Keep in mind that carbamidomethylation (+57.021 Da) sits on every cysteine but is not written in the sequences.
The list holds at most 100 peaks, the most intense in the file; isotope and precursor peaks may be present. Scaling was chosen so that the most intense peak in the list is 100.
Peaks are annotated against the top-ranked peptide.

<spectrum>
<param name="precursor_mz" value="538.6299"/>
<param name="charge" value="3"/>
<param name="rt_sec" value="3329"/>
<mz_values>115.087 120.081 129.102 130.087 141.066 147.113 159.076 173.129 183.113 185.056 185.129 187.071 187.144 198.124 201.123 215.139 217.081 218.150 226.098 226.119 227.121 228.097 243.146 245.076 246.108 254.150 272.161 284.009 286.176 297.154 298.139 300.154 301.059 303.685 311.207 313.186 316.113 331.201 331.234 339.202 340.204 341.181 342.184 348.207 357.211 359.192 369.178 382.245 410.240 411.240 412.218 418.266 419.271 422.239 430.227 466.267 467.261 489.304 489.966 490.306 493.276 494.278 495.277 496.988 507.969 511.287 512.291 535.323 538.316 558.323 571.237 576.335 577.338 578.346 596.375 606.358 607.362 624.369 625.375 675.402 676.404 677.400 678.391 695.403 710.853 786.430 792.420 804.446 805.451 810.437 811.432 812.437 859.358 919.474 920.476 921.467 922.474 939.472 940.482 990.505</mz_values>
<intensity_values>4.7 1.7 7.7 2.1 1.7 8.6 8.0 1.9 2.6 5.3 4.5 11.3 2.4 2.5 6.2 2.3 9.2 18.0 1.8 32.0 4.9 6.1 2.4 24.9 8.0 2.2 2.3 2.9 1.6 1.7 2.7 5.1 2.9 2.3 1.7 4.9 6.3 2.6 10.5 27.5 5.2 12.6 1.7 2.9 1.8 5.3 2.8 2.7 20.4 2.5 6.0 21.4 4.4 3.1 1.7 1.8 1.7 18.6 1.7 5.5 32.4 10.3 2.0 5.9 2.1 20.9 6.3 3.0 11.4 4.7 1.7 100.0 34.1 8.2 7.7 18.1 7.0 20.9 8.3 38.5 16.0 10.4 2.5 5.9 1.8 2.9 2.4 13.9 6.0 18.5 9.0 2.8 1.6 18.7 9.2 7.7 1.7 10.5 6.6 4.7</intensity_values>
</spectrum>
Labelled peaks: 147.11 y1 +K, 218.15 y2 +A, 331.23 y3 +L, 418.27 y4 +S, 489.30 y5 +A, 576.34 y6 +S, 675.40 y7 +V, 804.45 y8 +E, 919.47 y9 +D, 990.51 y10 +A, 226.12 b2 +PQ, 339.20 b3 +L, 410.24 b4 +A, 511.29 b5 +T, 624.37 b6 +L, 695.40 b7 +A, 810.44 b8 +D, 939.47 b9 +E, 129.10 y1-18, 130.09 y1-17, 201.12 y2-17, 558.32 y6-18, 786.43 y8-18, 493.28 b5-18, 606.36 b6-18, 792.42 b8-18, 921.47 b9-18, 198.12 a2, 311.21 a3, 382.25 a4, 596.38 a6, 141.07 int SA-18, 159.08 int SA, 185.13 int LA, 187.07 int AD, 187.14 int TL-28, 215.14 int TL, 217.08 int DE-28, 228.10 int SAS-18, 245.08 int DE, 246.11 int SAS, 254.15 int ASL-18, 272.16 int ASL, 286.18 int LAT, 300.15 int LAD, 313.19 int QLA, 316.11 int ADE, 357.21 int ATLA, 359.19 int SASL, 227.12 b2 isotope, 340.20 b3 isotope, 411.24 b4 isotope, 419.27 y4 isotope, 490.31 y5 isotope, 494.28 b5-18 isotope, 495.28 b5-18 2nd isotope, 512.29 b5 isotope, 577.34 y6 isotope, 578.35 y6 2nd isotope, 607.36 b6-18 isotope, 625.38 b6 isotope, 676.40 y7 isotope, 805.45 y8 isotope, 920.48 y9 isotope, 922.47 b9-18 isotope, 940.48 b9 isotope
Match: PQLATLADEVSASLAK
Confidence: very strong
Other possibilities: none
Theoretical neutral mass: 1612.8672 Da; Precursor error: +0.4 ppm; Share of listed intensity explained: 86%; Backbone bonds with an ion: 14 of 15; Source protein: Microtubule-associated protein tau (MAPT, P10636); Residues: 740-755; Measured neutral mass: 1612.868 Da; Order not shown by the fragments: P1-Q2

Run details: The origin of the sample is Homo sapiens. Precursors were fragmented using HCD.